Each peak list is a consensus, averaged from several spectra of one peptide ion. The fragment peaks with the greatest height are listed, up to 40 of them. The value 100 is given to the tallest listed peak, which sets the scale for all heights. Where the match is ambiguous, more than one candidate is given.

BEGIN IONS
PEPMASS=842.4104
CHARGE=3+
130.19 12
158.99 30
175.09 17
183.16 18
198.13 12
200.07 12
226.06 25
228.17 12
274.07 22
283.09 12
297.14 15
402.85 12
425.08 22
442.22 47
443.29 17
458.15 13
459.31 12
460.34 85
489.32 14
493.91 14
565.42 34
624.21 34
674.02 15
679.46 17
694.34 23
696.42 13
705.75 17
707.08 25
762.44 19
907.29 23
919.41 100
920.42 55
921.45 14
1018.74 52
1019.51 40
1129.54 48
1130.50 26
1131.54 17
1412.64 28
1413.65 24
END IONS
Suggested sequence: WSSQPQAQ(deam)AQPADPIPQHDAPVR [30%]; or WSSQPQAQAQ(deam)PADPIPQHDAPVR [25%]; or WSSQPQ(deam)AQAQPADPIPQHDAPVR [25%]; or WSSQ(deam)PQAQAQPADPIPQHDAPVR [5%]
Too few site-determining ions to place the modification firmly.
Explained peaks (best match): 175.09 -> y_1, 442.22 -> y_4, 694.34 -> y_6, 919.41 -> y_8, 460.34 -> y_8^2, 1129.54 -> y_10, 565.42 -> y_10^2, 1412.64 -> y_13, 707.08 -> y_13^2, 1018.74 -> y_19^2, 907.29 -> b_17-H2O^2, 274.07 -> b_2 or y_2, 158.99 -> imm. W, 443.29 -> y_4 M+1, 920.42 -> y_8 M+1, 1130.50 -> y_10 M+1, 1413.65 -> y_13 M+1

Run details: This sample is of Zea mays origin. Method used for fragmentation: HCD. Fragment masses are of low resolution, good to about 0.5 m/z.